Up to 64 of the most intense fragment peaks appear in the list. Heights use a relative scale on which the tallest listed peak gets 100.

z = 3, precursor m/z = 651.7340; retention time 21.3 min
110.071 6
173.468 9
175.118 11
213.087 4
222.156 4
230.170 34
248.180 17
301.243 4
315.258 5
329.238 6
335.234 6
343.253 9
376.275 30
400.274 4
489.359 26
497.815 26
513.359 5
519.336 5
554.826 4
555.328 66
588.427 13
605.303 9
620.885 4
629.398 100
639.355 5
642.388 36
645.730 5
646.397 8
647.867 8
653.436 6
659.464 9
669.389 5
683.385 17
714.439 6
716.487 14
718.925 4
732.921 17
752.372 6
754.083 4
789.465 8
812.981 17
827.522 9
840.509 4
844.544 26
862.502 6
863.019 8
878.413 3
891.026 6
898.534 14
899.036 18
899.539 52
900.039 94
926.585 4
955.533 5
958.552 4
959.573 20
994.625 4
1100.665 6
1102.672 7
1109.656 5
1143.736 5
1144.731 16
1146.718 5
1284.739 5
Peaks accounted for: 230.170 -> intact tag; 301.243 -> a1; 329.238 -> b1; 335.234 -> b4++; 376.275 -> y1; 400.274 -> b2; 489.359 -> y2; 497.815 -> b7++; 513.359 -> b3; 555.328 -> b8++; 588.427 -> y3; 639.355 -> b10-NH3++; 645.730 -> prec-H2O+++; 647.867 -> b10++; 659.464 -> y4; 683.385 -> b11++; 716.487 -> y5; 732.921 -> b12++; 789.465 -> b13++; 812.981 -> y13++; 827.522 -> y6-NH3; 844.544 -> y6; 959.573 -> y7; 994.625 -> b7; 1109.656 -> b8; 1284.739 -> y10
Top candidate: (+229.16)-VALRPLDDQGAVIK(+229.16)
How sure: near certain
Mods: a TMT 6/10/11-plex tag on the N-terminus and a TMT 6/10/11-plex tag on K14
Calculated mass: 1952.1824 Da
Precursor mass error: -1.2 ppm
Explained intensity: 43%
Backbone bonds with an ion: 11 of 13
From protein: Fe2OG dioxygenase domain-containing protein (CTHT_0047190, G0S9U3)
Location: 362-375
Species: Chaetomium thermophilum

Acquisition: The sample material stems from Thermochaetoides thermophila. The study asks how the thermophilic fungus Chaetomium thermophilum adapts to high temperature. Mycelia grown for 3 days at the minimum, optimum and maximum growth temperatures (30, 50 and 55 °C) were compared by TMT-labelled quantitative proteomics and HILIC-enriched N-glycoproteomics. Sample conditions: strain: CGMCC 3.17990; material: mycelium; medium: CCM medium; time: 3 days growth; temperature: 30, 50 and 55 °C mixed in one TMT set; fraction: 12. Digestion: trypsin. Acquired on Q Exactive Plus with HCD.